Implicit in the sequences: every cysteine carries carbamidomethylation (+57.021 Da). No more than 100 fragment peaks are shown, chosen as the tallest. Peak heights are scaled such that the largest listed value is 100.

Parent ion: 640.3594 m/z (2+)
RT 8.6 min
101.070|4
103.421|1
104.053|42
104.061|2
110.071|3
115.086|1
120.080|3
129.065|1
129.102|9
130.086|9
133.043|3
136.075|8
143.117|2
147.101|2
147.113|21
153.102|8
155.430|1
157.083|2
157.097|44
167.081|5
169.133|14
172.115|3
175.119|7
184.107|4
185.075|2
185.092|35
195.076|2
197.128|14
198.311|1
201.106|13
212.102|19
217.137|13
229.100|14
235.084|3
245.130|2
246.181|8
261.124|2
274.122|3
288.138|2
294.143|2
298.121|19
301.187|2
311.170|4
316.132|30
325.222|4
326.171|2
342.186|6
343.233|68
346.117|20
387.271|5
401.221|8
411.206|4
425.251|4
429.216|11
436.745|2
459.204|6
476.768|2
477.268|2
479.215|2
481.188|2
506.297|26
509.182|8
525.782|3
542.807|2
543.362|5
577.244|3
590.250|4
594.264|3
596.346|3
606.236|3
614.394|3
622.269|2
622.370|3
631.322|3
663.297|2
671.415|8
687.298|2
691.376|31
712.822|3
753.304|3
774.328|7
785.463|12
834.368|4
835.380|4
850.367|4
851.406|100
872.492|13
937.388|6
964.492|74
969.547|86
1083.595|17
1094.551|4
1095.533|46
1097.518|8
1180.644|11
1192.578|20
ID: VPNPSNGAGVVLR, firm, 99%
PTMs: none
Elemental formula: C55H94N18O17
Theoretical neutral mass: 1278.7044 Da
Intensity explained: 19%
Backbone bonds with an ion: 10 of 12
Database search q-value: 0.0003
Observed mass: 1278.704 Da
Order taken from the database: G9-V10, V11-L12
Fragment annotation: 175.119 -> y1 +R | 387.271 -> y3 +VL | 543.362 -> y5 +GV | 614.394 -> y6 +A | 671.415 -> y7 +G | 785.463 -> y8 +N | 872.492 -> y9 +S | 436.745 -> y9++ | 969.547 -> y10 +P | 1083.595 -> y11 +N | 1180.644 -> y12 +P | 197.128 -> b2 +VP | 311.170 -> b3 +N | 476.768 -> y10-NH3++ | 294.143 -> b3-NH3 | 169.133 -> a2 | 477.268 -> y10-NH3++ 13C
Further peaks fit a co-eluting peptide: SPMLCGQYPVK [z=2] - 147.113 -> y1 | 185.092 -> b2 | 246.181 -> y2 | 316.132 -> b3 | 343.233 -> y3 | 429.216 -> b4 | 506.297 -> y4 | 691.376 -> y6 | 774.328 -> b7 | 851.406 -> y7 | 937.388 -> b8 | 964.492 -> y8 | 1095.533 -> y9 | 1192.578 -> y10

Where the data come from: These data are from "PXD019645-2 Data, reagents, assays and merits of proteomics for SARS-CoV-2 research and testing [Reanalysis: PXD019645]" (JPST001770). Protease used: trypsin. Analysis was carried out on Orbitrap Fusion Lumos.